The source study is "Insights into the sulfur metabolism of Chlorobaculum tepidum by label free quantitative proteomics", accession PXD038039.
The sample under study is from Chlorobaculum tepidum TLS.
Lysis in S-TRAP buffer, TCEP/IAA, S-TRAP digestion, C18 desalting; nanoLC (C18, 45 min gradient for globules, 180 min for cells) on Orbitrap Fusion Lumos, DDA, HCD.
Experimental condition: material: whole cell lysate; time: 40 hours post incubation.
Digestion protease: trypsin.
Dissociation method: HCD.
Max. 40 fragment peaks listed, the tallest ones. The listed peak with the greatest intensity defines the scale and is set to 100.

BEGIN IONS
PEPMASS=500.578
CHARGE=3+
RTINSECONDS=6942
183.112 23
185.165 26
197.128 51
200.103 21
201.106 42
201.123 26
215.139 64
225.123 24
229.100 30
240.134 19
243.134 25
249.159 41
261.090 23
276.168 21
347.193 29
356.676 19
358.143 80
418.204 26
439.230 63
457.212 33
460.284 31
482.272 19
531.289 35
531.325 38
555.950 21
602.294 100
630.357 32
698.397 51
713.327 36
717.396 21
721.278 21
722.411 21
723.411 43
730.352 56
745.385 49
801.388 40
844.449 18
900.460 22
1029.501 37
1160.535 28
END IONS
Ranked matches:
1. IEPMEVAQYYTR, very strong
Explained intensity: 46%
Protein match: Cysteine--tRNA ligase (cysS, Q8KAK2)
Protein positions: 99-110
Measured neutral mass: 1498.712 Da
Interpreted peaks:
276.168	y2
439.230	y3
602.294	y4
730.352	y5
801.388	y6
900.460	y7
1029.501	y8
1160.535	y9
243.134	b2
713.327	y5-NH3
356.676	y5-H2O²⁺
225.123	b2-H2O
215.139	a2
358.143	int(EPM)
457.212	int(PMEV)